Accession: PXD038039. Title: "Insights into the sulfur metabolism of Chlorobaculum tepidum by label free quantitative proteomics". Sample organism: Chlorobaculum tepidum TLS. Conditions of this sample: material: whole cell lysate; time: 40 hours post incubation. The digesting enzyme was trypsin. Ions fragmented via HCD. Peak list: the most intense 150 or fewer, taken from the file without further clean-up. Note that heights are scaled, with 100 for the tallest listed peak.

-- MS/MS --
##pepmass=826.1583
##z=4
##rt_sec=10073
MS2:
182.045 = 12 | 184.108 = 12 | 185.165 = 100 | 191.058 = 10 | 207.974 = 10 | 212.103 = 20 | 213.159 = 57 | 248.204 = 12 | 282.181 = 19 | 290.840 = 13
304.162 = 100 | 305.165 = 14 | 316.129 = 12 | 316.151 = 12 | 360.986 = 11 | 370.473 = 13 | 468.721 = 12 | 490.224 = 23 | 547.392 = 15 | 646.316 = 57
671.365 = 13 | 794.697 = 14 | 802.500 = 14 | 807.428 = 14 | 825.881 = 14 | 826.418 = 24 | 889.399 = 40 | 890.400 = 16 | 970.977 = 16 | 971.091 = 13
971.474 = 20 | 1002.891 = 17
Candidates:
- LVIDSVAALHFVSEHSGIYNLM[Oxidation]NEGVADER (about even)
Measured neutral mass: 3300.604 Da
Fragment assignments:
y2: 304.162
a2: 185.165
y6: 646.316
b2: 213.159
y8: 889.399
y4: 490.224
y8 isotope: 890.400
y2 isotope: 305.165
int(IDS): 316.151